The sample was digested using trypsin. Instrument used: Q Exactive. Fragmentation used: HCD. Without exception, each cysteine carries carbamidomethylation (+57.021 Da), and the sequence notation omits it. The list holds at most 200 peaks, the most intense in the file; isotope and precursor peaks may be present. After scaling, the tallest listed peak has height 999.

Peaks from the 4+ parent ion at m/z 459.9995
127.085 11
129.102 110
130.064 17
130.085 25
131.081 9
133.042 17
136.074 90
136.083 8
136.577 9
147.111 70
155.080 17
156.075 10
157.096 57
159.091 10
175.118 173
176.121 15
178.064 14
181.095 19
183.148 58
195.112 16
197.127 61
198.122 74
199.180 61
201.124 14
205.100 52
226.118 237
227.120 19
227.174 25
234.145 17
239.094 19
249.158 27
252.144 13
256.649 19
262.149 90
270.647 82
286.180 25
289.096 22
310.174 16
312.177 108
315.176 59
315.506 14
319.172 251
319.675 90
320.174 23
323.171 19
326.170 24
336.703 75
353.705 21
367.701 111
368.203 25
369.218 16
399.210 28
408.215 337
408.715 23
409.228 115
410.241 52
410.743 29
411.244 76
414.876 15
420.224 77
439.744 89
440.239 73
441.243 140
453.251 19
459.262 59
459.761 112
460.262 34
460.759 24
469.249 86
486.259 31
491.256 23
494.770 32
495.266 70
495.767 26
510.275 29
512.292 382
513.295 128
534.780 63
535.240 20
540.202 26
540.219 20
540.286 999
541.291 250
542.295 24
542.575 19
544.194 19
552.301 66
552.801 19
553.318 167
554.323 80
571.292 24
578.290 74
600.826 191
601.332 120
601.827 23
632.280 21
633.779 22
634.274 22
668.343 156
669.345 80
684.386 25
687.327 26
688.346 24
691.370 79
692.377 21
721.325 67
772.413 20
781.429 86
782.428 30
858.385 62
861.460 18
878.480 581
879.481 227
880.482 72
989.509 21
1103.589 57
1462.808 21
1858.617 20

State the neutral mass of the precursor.
Neutral mass: 1835.969 Da; formula: (m/z − 1.00728) × 4.

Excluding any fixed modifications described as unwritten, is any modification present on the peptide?
Modifications to report: none.

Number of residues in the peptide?
Peptide length = 17 residues.

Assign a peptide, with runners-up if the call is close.
SARPGAPPPQPLDLQHR (confident)

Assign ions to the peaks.
175.118 (y1) | 312.177 (y2) | 440.239 (y3) | 553.318 (y4) | 668.343 (y5) | 781.429 (y6) | 878.480 (y7) | 439.744 (y7²⁺) | 1103.589 (y9) | 552.301 (y9²⁺) | 600.826 (y10²⁺) | 315.176 (b3) | 469.249 (b5) | 540.286 (b6) | 270.647 (b6²⁺) | 319.172 (b7²⁺) | 367.701 (b8²⁺) | 861.460 (y7-NH3) | 989.509 (y8-NH3) | 494.770 (y8-H2O²⁺) | 131.081 (a2) | 512.292 (a6) | 127.085 (internal PG-CO) | 155.080 (internal PG) | 195.112 (internal PP) | 198.122 (internal PQ-CO) | 226.118 (internal PQ) | 323.171 (internal PPQ) | 326.170 (internal PLD) | 420.224 (internal PPPQ) | 176.121 (y1 M+1) | 227.120 (internal PQ M+1) | 319.675 (b7²⁺ M+1) | 320.174 (b7²⁺ M+2) | 368.203 (b8²⁺ M+1) | 513.295 (a6 M+1) | 541.291 (b6 M+1) | 542.295 (b6 M+2) | 552.801 (y9²⁺ M+1) | 554.323 (y4 M+1) | 601.332 (y10²⁺ M+1) | 669.345 (y5 M+1) | 782.428 (y6 M+1) | 879.481 (y7 M+1) | 880.482 (y7 M+2)